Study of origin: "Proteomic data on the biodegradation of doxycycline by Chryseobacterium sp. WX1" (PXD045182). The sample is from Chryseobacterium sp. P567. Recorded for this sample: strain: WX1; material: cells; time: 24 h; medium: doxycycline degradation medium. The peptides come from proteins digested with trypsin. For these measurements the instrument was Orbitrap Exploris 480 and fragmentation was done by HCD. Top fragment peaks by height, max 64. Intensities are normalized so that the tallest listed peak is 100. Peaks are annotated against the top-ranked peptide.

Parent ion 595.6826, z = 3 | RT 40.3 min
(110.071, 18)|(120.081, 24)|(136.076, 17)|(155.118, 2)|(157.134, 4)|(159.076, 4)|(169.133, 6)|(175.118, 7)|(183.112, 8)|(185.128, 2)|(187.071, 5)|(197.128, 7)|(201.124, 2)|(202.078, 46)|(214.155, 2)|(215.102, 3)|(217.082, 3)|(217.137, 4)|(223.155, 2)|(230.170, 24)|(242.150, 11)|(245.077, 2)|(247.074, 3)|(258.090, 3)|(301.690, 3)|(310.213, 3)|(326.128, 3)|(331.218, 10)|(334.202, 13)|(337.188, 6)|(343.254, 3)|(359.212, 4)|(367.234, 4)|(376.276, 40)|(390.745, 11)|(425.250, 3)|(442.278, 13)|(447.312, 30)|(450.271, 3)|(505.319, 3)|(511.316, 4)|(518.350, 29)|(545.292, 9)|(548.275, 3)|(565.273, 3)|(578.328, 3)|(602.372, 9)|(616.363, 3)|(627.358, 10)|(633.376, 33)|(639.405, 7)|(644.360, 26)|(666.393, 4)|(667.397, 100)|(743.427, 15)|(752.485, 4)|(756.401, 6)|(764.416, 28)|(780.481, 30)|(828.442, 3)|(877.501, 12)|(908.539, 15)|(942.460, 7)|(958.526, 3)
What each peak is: 667.397 b5; 376.276 y1; 633.376 y4; 447.312 y2; 780.481 b6; 518.350 y3; 764.416 y5; 230.170 tag ion; 908.539 b7; 877.501 y6; 242.150 int IQ; 331.218 b1; 639.405 a5; 337.188 int PPAA; 187.071 int DA; 159.076 int DA-CO; 157.134 int AI-CO; 752.485 a6; 450.271 int PPAAI; 578.328 int PPAAIQ; 247.074 int MD; 185.128 int AI; 214.155 int IQ-CO
Rank 1: [TMT6plex]-TPPAAIQLMDAAK[TMT6plex] (confidence 0.99)
Theoretical neutral mass: 1784.0272 Da; Intensity explained: 56%; Backbone bonds with an ion: 9 of 12; Observed mass: 1784.026 Da; Residues whose order the peaks leave open: P2-A5